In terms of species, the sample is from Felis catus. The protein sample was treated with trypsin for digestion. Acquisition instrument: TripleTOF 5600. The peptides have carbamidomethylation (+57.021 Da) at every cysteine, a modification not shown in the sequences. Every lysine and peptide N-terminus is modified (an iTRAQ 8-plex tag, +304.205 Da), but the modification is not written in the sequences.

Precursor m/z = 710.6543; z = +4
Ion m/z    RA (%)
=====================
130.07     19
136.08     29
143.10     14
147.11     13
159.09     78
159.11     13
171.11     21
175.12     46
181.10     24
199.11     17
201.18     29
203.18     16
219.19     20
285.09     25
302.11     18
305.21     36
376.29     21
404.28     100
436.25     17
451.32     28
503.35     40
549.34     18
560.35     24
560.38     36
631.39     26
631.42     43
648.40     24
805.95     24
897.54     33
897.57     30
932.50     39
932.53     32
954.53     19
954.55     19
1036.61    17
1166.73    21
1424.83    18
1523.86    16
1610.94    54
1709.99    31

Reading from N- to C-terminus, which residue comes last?
The residue is arginine (R).

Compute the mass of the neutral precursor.
2838.588 Da, from (m/z − 1.00728) × 4.

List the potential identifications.
VVGAWDPTVSVEEIRPQITALVR [99%]

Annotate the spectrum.
159.09: imm. W | 171.11: PT-CO internal | 175.12: y1 | 181.10: PT-H2O internal | 199.11: PT internal | 302.11: WD internal | 305.21: whole tag | 376.29: a1 | 404.28: b1 | 503.35: b2 | 560.38: b3 | 631.42: b4 | 648.40: y11^2+ | 805.95: y14^2+ | 897.54: y8 | 932.50: b6 | 954.55: y17^2+ | 1166.73: y10 | 1424.83: y12 | 1523.86: y13 | 1610.94: y14 | 1709.99: y15

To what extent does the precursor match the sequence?
The calculated value is m/z 710.6550, and the resulting error is -1.0 ppm.

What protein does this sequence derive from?
Glutathione peroxidase (GPX7, A0ABI7Z5Z0), residues 156 to 178.

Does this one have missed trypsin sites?
No missed sites.